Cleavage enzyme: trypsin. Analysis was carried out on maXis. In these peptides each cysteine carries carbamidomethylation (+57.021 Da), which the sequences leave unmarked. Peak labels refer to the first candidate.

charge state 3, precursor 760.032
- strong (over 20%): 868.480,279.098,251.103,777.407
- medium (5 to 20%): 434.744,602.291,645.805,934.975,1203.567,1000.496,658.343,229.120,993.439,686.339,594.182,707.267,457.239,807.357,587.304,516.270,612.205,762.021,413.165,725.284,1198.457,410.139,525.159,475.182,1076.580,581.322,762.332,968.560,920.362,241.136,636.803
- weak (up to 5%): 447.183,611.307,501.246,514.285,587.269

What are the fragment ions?
868.480 (y8), 279.098 (b2), 251.103 (a2), 777.407 (y15(2+)), 434.744 (y8(2+)), 934.975 (y18(2+)), 1000.496 (y19(2+)), 658.343 (y6), 229.120 (int. DL), 594.182 (b5-H2O), 707.267 (b6-H2O), 587.304 (y5), 516.270 (y4), 612.205 (b5), 725.284 (b6), 1198.457 (b11), 410.139 (b3), 525.159 (b4)

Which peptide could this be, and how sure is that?
- DYMDSIGDSVDLVPIAAFHGR: 99%

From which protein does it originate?
DNA ligase 1 (LIG1, Q42572), residues 624 to 644 (shared; other genes: 2).